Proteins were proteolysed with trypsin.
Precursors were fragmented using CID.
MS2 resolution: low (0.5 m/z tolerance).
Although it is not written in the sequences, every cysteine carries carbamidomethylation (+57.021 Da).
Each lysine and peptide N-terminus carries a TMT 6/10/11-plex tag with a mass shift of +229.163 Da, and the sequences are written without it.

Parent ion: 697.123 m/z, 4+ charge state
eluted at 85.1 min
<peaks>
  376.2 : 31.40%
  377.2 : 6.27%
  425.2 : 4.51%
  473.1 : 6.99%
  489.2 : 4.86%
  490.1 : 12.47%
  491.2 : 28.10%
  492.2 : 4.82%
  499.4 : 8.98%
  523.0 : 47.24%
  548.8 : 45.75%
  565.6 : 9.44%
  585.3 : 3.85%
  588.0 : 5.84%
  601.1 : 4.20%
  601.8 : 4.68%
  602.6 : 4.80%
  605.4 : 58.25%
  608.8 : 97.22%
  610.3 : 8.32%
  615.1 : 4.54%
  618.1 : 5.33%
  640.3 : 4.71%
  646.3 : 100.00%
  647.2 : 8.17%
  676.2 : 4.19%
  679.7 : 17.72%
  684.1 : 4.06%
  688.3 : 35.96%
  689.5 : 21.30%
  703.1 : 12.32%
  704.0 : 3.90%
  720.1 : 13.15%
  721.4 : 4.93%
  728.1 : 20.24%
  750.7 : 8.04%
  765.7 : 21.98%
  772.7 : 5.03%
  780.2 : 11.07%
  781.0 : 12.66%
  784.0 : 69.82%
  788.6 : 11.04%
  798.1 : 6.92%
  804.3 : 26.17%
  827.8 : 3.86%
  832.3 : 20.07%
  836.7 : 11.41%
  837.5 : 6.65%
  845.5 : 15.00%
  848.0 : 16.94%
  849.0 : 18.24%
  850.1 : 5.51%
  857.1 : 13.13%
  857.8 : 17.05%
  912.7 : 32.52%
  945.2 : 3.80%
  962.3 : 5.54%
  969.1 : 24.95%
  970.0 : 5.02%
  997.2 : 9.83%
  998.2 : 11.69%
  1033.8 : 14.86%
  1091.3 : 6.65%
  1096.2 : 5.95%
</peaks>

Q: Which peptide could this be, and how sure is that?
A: {"TSTDFSEVIKQELEDNDK": "99%"}

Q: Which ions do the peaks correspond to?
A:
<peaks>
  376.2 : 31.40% [y1]
  377.2 : 6.27% [y1 iso1]
  425.2 : 4.51% [y5++]
  473.1 : 6.99% [y2-H2O]
  489.2 : 4.86% [unassigned]
  490.1 : 12.47% [unassigned]
  491.2 : 28.10% [y2]
  492.2 : 4.82% [y2 iso1]
  499.4 : 8.98% [unassigned]
  523.0 : 47.24% [unassigned]
  548.8 : 45.75% [b8++]
  565.6 : 9.44% [unassigned]
  585.3 : 3.85% [unassigned]
  588.0 : 5.84% [unassigned]
  601.1 : 4.20% [unassigned]
  601.8 : 4.68% [unassigned]
  602.6 : 4.80% [unassigned]
  605.4 : 58.25% [b9++ or y3]
  608.8 : 97.22% [unassigned]
  610.3 : 8.32% [y8++]
  615.1 : 4.54% [unassigned]
  618.1 : 5.33% [unassigned]
  640.3 : 4.71% [unassigned]
  646.3 : 100.00% [unassigned]
  647.2 : 8.17% [unassigned]
  676.2 : 4.19% [unassigned]
  679.7 : 17.72% [unassigned]
  684.1 : 4.06% [unassigned]
  688.3 : 35.96% [unassigned]
  689.5 : 21.30% [unassigned]
  703.1 : 12.32% [unassigned]
  704.0 : 3.90% [unassigned]
  720.1 : 13.15% [y4]
  721.4 : 4.93% [unassigned]
  728.1 : 20.24% [unassigned]
  750.7 : 8.04% [unassigned]
  765.7 : 21.98% [unassigned]
  772.7 : 5.03% [unassigned]
  780.2 : 11.07% [unassigned]
  781.0 : 12.66% [unassigned]
  784.0 : 69.82% [b10++]
  788.6 : 11.04% [y9++]
  798.1 : 6.92% [unassigned]
  804.3 : 26.17% [unassigned]
  827.8 : 3.86% [unassigned]
  832.3 : 20.07% [y5-NH3]
  836.7 : 11.41% [unassigned]
  837.5 : 6.65% [unassigned]
  845.5 : 15.00% [y10++]
  848.0 : 16.94% [b11++]
  849.0 : 18.24% [y5]
  850.1 : 5.51% [y5 iso1]
  857.1 : 13.13% [unassigned]
  857.8 : 17.05% [unassigned]
  912.7 : 32.52% [b12++]
  945.2 : 3.80% [unassigned]
  962.3 : 5.54% [y6]
  969.1 : 24.95% [b13++]
  970.0 : 5.02% [unassigned]
  997.2 : 9.83% [b7]
  998.2 : 11.69% [unassigned]
  1033.8 : 14.86% [b14++]
  1091.3 : 6.65% [y7]
  1096.2 : 5.95% [unassigned]
</peaks>

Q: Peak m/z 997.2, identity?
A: For m/z 997.2, the assignment is b7: the first 7 residues (TSTDFSE), charge 1+.

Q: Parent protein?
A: Ankyrin-2 (Ank2, Q8C8R3), residues 2095 to 2112.